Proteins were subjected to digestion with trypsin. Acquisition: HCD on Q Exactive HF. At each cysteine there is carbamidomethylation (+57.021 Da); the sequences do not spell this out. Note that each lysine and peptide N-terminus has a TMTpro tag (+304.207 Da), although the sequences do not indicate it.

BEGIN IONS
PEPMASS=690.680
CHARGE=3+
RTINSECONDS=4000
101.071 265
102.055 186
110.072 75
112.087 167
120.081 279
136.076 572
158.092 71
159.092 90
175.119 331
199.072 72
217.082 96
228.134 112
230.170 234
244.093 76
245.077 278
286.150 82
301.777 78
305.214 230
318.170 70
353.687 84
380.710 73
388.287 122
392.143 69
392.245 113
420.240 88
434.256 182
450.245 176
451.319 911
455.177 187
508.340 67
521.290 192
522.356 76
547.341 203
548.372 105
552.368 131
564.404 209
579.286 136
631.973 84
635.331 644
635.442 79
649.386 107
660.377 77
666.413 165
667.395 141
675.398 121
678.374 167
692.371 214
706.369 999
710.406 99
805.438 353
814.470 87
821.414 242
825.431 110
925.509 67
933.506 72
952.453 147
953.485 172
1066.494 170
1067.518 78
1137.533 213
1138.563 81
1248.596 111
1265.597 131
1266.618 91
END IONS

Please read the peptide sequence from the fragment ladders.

Precursor m/z 690.680, charge 3+, neutral mass 2069.018 Da.

In the y series, reading runs from the C-terminus and begins at water plus a proton (19.018):
y1 175.119: +156.101 = R
y3 450.245: +275.126 = perhaps F + Q (order unknown)
y4 579.286: +129.041 = E
y5 692.371: +113.085 = L/I
y6 821.414: +129.043 = E
y7 952.453: +131.039 = M
y8 1066.494: +114.041 = N
y9 1137.533: +71.039 = A
y10 1265.597: +128.064 = Q
Delta (MH+ - last y): 804.43 = an unassigned stretch

The b ions, taken from the N-terminus, build up from a proton (1.007):
b1 392.245: +391.238 = S with the terminal +304.21
b2 521.290: +129.045 = E
b3 635.331: +114.041 = N
b4 706.369: +71.038 = A
b5 805.438: +99.069 = V
b6 933.506: +128.068 = Q

These singly charged ions give only part of the sequence: SENAVQANMELE[gap 275.126]R. L = Leu or Ile.

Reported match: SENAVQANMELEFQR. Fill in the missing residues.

275.126 Da is FQ, whose residues add up to 275.127.
Peptide mass: 2069.017 Da (calculated).

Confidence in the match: 0.99
Interpreted peaks:
- y1 +R, 175.12
- y3 +FQ, 450.25
- y4 +E, 579.29
- y5 +L, 692.37
- y6 +E, 821.41
- y7 +M, 952.45
- y8 +N, 1066.49
- y9 +A, 1137.53
- y10 +Q, 1265.60
- b1 +S, 392.25
- b2 +E, 521.29
- b3 +N, 635.33
- b4 +A, 706.37
- b5 +V, 805.44
- b6 +Q, 933.51
- y1-NH3, 158.09
- y2-NH3, 286.15
- a4, 678.37
- imm. Q, 101.07
- imm. E, 102.06
- imm. R-NH3, 112.09
- imm. F, 120.08
- intact tag, 305.21